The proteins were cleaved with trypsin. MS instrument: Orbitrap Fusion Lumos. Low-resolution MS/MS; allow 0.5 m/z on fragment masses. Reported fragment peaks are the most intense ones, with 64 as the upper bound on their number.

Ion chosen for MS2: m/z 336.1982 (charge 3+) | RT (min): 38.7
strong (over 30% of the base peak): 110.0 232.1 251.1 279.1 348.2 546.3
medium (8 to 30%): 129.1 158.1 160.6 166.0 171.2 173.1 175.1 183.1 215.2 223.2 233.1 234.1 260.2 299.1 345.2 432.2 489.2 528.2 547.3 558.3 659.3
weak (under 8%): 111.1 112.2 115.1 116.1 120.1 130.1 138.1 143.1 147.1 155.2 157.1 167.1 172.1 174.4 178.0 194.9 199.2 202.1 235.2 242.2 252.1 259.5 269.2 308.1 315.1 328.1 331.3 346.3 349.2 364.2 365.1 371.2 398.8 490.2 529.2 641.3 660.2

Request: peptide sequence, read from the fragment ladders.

The neutral mass is 1005.573 Da for the 3+ precursor at m/z 336.1982.

y ladder, read from the C-terminal end, beginning with water plus a proton (19.018):
y1 175.1: +156.1 = R
y2 232.1: +57.0 = G
y3 345.2: +113.1 = L/I
y4 432.2: +87.0 = S
y5 489.2: +57.0 = G
y6 546.3: +57.1 = G
y7 659.3: +113.0 = L/I
Intact peptide (MH+) less the final y ion: 347.3 = a stretch that the mass alone does not identify

These singly charged ions give only part of the sequence: <347.3>LGGSLGR. L is written for L/I.

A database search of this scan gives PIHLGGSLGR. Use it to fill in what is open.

PIH weighs 347.196, for the gap of 347.3.
Peptide mass: 1005.572 Da (calculated).

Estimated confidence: 99%
Matched peaks: immonium H 110.0; y1-H2O 157.1; y3^2 173.1; y1 175.1; a2 183.1; y2 232.1; b6-H2O^2 279.1; y3-NH3 328.1; y3 345.2; b3 348.2; y8^2 398.8; y4 432.2; y5 489.2; y5 M+1 490.2; y6-H2O 528.2; y6 546.3; y6 M+1 547.3; y7 659.3; y7 M+1 660.2